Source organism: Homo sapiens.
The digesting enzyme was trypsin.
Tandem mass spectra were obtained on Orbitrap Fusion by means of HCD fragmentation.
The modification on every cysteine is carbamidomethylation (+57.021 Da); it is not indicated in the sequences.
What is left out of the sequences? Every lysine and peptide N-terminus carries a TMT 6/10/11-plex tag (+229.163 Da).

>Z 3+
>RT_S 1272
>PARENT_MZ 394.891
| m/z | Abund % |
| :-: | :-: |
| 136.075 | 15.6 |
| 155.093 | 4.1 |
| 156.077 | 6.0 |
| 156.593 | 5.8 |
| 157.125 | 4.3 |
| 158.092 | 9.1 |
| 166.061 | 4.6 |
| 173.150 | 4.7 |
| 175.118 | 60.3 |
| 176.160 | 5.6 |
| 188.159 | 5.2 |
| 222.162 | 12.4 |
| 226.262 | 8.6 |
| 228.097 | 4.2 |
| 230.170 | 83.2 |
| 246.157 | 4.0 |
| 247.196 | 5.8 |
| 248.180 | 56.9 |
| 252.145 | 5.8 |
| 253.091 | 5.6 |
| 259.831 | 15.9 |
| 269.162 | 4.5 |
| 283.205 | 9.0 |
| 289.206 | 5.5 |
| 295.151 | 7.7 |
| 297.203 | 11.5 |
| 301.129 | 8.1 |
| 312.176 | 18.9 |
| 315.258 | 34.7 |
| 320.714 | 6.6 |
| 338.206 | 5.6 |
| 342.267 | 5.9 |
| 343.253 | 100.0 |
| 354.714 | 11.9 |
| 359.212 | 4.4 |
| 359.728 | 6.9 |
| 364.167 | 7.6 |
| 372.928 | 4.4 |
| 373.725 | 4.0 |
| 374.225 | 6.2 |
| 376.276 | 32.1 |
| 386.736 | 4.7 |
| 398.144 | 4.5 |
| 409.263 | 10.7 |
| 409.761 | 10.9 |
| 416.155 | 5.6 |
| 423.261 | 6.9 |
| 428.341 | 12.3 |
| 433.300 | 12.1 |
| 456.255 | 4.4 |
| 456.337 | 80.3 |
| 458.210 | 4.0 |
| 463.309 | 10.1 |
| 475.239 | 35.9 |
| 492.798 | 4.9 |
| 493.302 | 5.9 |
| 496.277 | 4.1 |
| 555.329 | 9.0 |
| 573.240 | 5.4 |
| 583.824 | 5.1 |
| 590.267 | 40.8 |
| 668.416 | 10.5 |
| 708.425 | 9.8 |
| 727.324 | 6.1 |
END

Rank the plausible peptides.
* LLHDYHR - high

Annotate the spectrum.
175.118 = y1 | 312.176 = y2 | 156.593 = y2^2+ | 475.239 = y3 | 590.267 = y4 | 727.324 = y5 | 364.167 = y5^2+ | 343.253 = b1 | 456.337 = b2 | 297.203 = b3^2+ | 708.425 = b4 | 354.714 = b4^2+ | 158.092 = y1-17 | 295.151 = y2-17 | 458.210 = y3-17 | 573.240 = y4-17 | 315.258 = a1 | 428.341 = a2 | 253.091 = int(HD) | 301.129 = int(YH) | 416.155 = int(HDY) | 136.075 = Y immonium | 230.170 = tag ion

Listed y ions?
y1, y2, y3, y4 and y5.

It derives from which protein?
TBC1 domain family member 1 (TBC1D1, Q86TI0), residues 943 to 949; it is shared, with other genes numbering 1.